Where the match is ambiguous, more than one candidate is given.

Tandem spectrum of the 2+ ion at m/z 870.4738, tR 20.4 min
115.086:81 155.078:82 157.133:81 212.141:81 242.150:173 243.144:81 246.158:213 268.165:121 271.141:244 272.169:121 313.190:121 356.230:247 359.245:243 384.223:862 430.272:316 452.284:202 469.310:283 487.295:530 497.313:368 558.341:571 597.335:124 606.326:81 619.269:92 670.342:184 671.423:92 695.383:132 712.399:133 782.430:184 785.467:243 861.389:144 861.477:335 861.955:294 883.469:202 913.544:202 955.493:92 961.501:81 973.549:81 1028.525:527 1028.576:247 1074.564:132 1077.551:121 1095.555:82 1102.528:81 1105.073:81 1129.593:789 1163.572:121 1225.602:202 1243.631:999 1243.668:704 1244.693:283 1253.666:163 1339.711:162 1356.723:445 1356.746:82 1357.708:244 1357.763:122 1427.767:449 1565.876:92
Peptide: IGAAALNTDQNIAGALAR, probability 99%
Modified residues: none
Monoisotopic mass: 1738.9326 Da
Share of listed intensity explained: 61%
Bond coverage: 13 of 17
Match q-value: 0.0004
Measured neutral mass: 1738.933 Da
Fragment annotation: [(242.150, "b3"), (246.158, "y2"), (271.141, "int(GAAA)"), (313.190, "b4"), (356.230, "a5"), (359.245, "y3"), (384.223, "b5"), (430.272, "y4"), (487.295, "y5"), (497.313, "b6"), (558.341, "y6"), (670.342, "y13-NH3^2+"), (671.423, "y7"), (695.383, "b8-NH3"), (712.399, "b8"), (785.467, "y8"), (861.477, "p-H2O^2+"), (861.955, "p-NH3^2+"), (955.493, "b10"), (1129.593, "y11"), (1243.631, "y12"), (1253.666, "b13"), (1339.711, "y13-NH3"), (1356.723, "y13"), (1427.767, "y14")]

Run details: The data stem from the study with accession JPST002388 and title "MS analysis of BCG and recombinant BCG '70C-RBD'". The sample was digested using trypsin. Acquisition instrument: TripleTOF 5600.